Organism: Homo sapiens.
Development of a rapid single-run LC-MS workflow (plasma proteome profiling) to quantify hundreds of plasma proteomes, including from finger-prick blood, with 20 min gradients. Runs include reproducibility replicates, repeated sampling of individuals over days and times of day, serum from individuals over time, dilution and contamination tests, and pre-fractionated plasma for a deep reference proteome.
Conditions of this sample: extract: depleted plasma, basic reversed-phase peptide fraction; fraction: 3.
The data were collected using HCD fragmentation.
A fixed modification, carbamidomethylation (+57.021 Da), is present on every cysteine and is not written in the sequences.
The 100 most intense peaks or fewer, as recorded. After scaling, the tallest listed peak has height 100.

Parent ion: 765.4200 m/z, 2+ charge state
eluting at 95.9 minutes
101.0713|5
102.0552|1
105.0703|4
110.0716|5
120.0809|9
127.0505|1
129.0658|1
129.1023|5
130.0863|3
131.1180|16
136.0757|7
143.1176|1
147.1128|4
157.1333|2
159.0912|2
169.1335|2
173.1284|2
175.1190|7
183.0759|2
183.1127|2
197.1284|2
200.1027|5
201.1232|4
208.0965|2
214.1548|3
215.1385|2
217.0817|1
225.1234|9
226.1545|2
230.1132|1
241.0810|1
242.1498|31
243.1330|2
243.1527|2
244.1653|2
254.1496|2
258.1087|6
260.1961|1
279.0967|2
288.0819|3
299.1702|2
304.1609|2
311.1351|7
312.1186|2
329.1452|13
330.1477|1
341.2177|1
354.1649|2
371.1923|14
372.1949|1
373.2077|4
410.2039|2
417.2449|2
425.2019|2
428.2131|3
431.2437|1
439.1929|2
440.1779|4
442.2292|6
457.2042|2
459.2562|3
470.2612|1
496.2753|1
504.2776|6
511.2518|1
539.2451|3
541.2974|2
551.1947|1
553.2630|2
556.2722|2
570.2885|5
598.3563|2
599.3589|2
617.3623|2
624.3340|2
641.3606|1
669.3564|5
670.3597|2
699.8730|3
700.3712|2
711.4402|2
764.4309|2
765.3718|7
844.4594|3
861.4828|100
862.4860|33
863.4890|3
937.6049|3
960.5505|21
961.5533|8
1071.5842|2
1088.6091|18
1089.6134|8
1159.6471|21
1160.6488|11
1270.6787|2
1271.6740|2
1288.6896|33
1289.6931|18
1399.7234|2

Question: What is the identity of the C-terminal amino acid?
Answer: R = arginine.

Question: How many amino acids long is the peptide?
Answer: Its length is 13 residues.

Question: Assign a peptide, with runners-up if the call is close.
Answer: LQEAQVPFLSLER
ID confidence: 99%

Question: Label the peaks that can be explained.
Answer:
101.07  Q immonium
102.06  E immonium
120.08  F immonium
169.13  internal-VP-28
173.13  internal-LS-28
175.12  y1
183.11  internal-LS-18
197.13  internal-VP
200.10  internal-AQ
201.12  internal-LS
214.15  a2
215.14  internal-LE-28
225.12  b2-17
230.11  internal-QE-28
242.15  b2
243.13  internal-LE
243.15  b2 13C
258.11  internal-QE
299.17  internal-AQV
304.16  y2
311.14  internal-QEA-18
329.15  internal-QEA
330.15  internal-QEA 13C
354.16  b3-17
371.19  b3
372.19  b3 13C
417.24  y3
425.20  b4-17
428.21  internal-EAQV
431.24  y7^2+
442.23  b4
457.20  internal-QEAQ
504.28  y4
553.26  b5-17
570.29  b5
617.36  y5
641.36  a6
669.36  b6
670.36  b6 13C
699.87  y12-18^2+
700.37  y12-18^2+ 13C
844.46  y7-17
861.48  y7
862.49  y7 13C
863.49  y7 13C2
960.55  y8
961.55  y8 13C
1071.58  y9-17
1088.61  y9
1089.61  y9 13C
1159.65  y10
1160.65  y10 13C
1270.68  y11-18
1271.67  y11-18 13C
1288.69  y11
1289.69  y11 13C
1399.72  y12-17